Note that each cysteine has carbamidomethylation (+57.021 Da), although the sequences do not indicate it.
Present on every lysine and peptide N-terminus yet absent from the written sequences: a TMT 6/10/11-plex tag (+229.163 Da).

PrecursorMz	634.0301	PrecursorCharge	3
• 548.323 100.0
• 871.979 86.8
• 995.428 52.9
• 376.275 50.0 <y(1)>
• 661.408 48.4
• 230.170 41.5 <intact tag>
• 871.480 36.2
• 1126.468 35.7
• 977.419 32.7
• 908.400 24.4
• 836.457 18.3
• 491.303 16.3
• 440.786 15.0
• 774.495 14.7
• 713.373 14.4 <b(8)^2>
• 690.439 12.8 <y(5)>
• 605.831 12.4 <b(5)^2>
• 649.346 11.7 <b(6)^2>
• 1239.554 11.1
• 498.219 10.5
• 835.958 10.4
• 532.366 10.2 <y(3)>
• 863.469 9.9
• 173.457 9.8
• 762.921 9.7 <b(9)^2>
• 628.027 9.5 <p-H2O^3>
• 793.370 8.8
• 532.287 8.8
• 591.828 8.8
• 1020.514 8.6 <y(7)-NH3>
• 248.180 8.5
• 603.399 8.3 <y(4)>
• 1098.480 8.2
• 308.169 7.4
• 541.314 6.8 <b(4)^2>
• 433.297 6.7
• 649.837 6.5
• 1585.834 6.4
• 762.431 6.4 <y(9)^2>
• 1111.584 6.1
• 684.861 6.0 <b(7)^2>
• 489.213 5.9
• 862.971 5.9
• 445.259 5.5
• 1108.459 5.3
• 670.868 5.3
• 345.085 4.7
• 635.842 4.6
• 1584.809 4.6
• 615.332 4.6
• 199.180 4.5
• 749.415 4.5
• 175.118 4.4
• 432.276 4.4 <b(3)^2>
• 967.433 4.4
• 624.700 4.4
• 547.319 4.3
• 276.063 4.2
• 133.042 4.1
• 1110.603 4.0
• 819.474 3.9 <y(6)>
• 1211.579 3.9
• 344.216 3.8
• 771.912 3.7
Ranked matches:
- FKEW(diox)ESAGVK, 90%
Mods: dioxidation on W4
Elemental formula: C79[13C]12H141N16[15N]3O24
Precursor mass error: -1.4 ppm
Matched intensity: 23%
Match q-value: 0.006

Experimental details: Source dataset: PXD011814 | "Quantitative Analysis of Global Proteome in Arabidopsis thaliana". Biological source: Arabidopsis thaliana. The sample: material: seedling. Proteolysis: trypsin. The instrument was Q Exactive, and the fragmentation method was HCD.